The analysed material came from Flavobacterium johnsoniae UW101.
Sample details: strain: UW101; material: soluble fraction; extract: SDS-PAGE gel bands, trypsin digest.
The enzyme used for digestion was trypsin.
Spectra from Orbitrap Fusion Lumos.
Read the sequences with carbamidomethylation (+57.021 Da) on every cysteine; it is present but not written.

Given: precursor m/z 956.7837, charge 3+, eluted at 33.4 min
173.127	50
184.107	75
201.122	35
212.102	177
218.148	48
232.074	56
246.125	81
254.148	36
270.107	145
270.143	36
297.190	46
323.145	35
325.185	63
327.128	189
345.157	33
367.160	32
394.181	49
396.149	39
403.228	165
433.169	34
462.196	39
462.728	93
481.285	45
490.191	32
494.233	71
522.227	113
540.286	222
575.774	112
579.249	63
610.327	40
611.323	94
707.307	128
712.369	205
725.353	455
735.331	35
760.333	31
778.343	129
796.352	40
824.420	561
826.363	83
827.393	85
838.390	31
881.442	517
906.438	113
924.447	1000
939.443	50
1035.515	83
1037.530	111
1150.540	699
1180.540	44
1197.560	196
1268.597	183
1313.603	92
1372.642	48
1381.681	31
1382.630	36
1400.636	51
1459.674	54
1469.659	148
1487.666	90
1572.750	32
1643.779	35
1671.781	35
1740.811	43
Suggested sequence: [Delta:H(2)C(2)]-NAIREDVGPGDYSSLACIPDTAHGQAK
Probability correct: 0.90
Mods: an acetaldehyde adduct on the N-terminus
Share of listed intensity explained: 87%
Bond coverage: 22 of 26
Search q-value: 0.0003
Source protein: Probable nicotinate-nucleotide pyrophosphorylase [carboxylating] (Fjoh_3488, A5FE64)
Observed mass: 2867.329 Da
Order not shown by the fragments: N1-A2, P9-G10, G24-Q25, A26-K27
Assignments:
218.148  y2
403.228  y4
540.286  y5
611.323  y6
712.369  y7
827.393  y8
924.447  y9
462.728  y9(2+)
1037.530  y10
1197.560  y11
1268.597  y12
1381.681  y13
212.102  b2
325.185  b3
481.285  b4
610.327  b5
725.353  b6
824.420  b7
881.442  b8
1035.515  b10
1150.540  b11
575.774  b11(2+)
1313.603  b12
1400.636  b13
1487.666  b14
1671.781  b16
201.122  y2-NH3
906.438  y9-H2O
1180.540  y11-NH3
1382.630  b13-H2O
1469.659  b14-H2O
735.331  b14-H2O(2+)
184.107  a2
297.190  a3
1372.642  a13
1459.674  a14
232.074  int(AC)
254.148  int(VGP)
270.107  int(PGD)
323.145  int(HGQ)
327.128  int(GPGD)
345.157  int(LAC)
394.181  int(AHGQ)
433.169  int(PGDY)
522.227  int(PDTAH)
579.249  int(PDTAHG)